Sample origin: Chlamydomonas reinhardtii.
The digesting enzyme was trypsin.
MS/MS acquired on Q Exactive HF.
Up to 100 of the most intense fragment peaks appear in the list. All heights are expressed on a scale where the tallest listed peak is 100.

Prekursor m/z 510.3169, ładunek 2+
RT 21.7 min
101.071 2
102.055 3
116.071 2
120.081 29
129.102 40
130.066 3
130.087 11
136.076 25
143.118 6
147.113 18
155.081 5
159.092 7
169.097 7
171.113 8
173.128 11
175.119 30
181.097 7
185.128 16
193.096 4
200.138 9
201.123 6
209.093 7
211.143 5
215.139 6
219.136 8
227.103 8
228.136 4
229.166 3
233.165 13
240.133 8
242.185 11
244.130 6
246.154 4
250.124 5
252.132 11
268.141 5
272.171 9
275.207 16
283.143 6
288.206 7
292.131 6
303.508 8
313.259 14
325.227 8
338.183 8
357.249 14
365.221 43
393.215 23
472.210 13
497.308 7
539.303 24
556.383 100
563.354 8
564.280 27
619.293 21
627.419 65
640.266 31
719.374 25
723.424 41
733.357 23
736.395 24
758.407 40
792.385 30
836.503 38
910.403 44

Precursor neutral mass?
First m/z − 1.00728, then × 2: 1018.619 Da.

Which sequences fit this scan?
[Gln->pyro-Glu]-QPALAPALKK
Confidence: near certain, 98%

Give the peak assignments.
101.07 imm Q, 129.10 y1-H2O, 130.09 y1-NH3, 147.11 y1, 181.10 a2, 209.09 b2, 240.13 internal-APA, 252.13 a3, 275.21 y2, 365.22 a4, 393.22 b4, 556.38 y5, 627.42 y6

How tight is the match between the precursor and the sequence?
The error is +1.7 ppm, given a calculated m/z of 510.3160.